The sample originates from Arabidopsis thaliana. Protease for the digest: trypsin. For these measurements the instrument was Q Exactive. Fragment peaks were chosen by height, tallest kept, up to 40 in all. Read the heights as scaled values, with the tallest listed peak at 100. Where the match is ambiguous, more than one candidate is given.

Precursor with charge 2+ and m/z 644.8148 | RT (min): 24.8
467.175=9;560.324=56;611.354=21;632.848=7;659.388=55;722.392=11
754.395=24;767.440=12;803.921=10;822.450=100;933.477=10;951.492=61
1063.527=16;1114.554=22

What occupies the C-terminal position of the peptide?
Arginine, i.e. R.

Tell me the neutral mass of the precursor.
1287.615 Da, where the mass equals 2 times (m/z − 1.00728).

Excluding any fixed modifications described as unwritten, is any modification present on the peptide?
No modifications to list.

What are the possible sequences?
  SSYEYVSQGLR	secure

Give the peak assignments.
822.450 -> y7, 951.492 -> y8, 560.324 -> y5, 659.388 -> y6, 1114.554 -> y9, 933.477 -> y8-H2O, 467.175 -> b4

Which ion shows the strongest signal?
That's y7 at m/z 822.450, in other words the last 7 residues (YVSQGLR), charge 1+.

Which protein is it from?
Ribulose bisphosphate carboxylase/oxygenase activase, chloroplastic (RCA, P10896), residues 110 to 120; it is shared, with other genes numbering 1.

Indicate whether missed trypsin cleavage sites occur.
None.

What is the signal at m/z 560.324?
The ion y5 gives the peak at m/z 560.324; it corresponds to the last 5 residues (SQGLR), charge 1+.